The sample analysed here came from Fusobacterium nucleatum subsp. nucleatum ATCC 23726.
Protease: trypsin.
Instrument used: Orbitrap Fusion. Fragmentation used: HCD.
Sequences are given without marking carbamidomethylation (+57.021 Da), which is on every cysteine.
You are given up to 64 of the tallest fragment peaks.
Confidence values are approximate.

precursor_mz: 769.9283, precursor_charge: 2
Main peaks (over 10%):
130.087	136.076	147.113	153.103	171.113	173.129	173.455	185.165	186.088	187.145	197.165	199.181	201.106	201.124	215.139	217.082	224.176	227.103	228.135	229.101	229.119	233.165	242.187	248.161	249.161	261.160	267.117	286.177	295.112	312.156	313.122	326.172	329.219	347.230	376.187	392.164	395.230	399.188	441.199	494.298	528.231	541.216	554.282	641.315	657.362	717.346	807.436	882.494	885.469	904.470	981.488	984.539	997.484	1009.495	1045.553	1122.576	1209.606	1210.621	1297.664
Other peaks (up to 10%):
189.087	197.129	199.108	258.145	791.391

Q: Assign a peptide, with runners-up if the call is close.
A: KLSPEVDIYVFTK
P(correct): 99%
Could also be: none found

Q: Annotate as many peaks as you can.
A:
- 130.09: y1-NH3
- 136.08: imm. Y
- 147.11: y1
- 224.18: b2-H2O
- 242.19: b2
- 248.16: y2
- 326.17: int(PEV)
- 329.22: b3
- 395.23: y3
- 441.20: int(PEVD)
- 494.30: y4
- 554.28: int(PEVDI)
- 657.36: y5
- 717.35: int(PEVDIY)
- 882.49: b8
- 885.47: y7
- 984.54: y8
- 1045.55: b9
- 1297.66: y11

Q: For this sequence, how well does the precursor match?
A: Compared with the calculated m/z (769.9269), the error amounts to +1.9 ppm.